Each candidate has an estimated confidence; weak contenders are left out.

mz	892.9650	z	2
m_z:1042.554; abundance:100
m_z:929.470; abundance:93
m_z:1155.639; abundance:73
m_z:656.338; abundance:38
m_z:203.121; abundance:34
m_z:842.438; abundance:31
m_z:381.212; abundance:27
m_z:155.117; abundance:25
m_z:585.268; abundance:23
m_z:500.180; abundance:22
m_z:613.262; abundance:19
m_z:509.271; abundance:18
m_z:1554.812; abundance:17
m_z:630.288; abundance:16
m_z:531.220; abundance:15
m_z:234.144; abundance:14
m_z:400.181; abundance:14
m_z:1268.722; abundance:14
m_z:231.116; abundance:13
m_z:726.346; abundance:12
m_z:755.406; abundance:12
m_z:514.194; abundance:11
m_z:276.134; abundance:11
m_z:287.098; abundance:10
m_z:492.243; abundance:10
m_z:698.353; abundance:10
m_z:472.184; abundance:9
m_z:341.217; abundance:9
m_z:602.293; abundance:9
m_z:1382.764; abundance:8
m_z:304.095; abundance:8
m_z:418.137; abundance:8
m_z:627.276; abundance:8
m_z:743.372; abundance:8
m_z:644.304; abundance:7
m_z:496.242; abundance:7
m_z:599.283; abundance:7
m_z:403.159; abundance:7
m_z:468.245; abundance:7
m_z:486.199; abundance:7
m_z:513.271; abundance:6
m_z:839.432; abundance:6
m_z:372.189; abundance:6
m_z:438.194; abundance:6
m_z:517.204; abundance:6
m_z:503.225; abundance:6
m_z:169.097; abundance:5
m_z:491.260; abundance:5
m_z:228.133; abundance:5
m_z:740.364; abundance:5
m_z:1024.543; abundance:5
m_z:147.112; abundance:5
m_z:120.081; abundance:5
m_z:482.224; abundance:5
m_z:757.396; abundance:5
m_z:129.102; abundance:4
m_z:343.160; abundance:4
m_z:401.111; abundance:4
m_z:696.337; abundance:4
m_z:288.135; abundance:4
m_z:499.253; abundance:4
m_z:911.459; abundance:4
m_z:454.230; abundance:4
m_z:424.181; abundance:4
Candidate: VMGDNLLLSSVFQFSK
Reliability: confident, 99%
Monoisotopic mass: 1783.9179 Da
Matched intensity: 78%
Cleavages seen: 14 of 15
Annotated peaks:
y9 1042.554
y8 929.470
y10 1155.639
y5 656.338
a2 203.121
y7 842.438
y3 381.212
b5-NH3 500.180
b6-NH3 613.262
y4 509.271
y14 1554.812
b6 630.288
y2 234.144
int(GDNL) 400.181
y11 1268.722
b2 231.116
b7-NH3 726.346
y6 755.406
int(FQ) 276.134
int(GDN) 287.098
y4-NH3 492.243
int(NLL) 341.217
a6 602.293
y12 1382.764
int(MGD) 304.095
int(MGDN) 418.137
b7 743.372
y9-NH3^2+ 513.271
b8-NH3 839.432
b5 517.204
y4-H2O 491.260
int(NL) 228.133
y9-H2O 1024.543
y1 147.112
Imm-F 120.081
y1-H2O 129.102
int(DNL) 343.160
b3 288.135
y8-H2O 911.459

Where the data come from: Material from Homo sapiens was analysed. MS/MS fragmentation: HCD.